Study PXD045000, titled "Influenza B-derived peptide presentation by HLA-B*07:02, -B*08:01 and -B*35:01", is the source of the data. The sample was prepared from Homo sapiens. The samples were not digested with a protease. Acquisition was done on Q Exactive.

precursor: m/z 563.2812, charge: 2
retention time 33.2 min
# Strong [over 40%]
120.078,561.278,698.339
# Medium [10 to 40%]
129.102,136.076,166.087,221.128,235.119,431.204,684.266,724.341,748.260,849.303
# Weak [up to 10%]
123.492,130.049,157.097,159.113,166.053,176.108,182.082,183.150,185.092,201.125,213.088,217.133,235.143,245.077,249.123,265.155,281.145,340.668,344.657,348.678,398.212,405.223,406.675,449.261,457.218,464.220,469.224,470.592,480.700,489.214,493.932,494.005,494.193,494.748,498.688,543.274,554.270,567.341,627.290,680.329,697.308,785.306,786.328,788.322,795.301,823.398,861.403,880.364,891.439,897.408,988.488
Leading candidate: HPPSAAHYVF, 0.99
Mods: none; Chemical formula: C54H72N14O13; Backbone bonds with an ion: 6 of 9; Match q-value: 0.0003; Precursor neutral mass: 1124.548 Da; Residues whose order the peaks leave open: P3-A6
Fragment assignments: y(1)+ at 166.087 | y(2)+ at 265.155 | y(8)+ at 891.439 | y(9)+ at 988.488 | y(9)++ at 494.748 | b(2)+ at 235.119 | b(6)+ at 561.278 | b(6)++ at 281.145 | b(7)+ at 698.339 | b(8)+ at 861.403 | b(8)++ at 431.204 | b(6)-H2O+ at 543.274 | b(7)-H2O+ at 680.329 | b(7)-H2O++ at 340.668 | parent-H2O++ at 554.270 | internal-PS-CO at 157.097 | internal-PS at 185.092 | internal-PSAAHY at 627.290 | imm F at 120.078 | imm Y at 136.076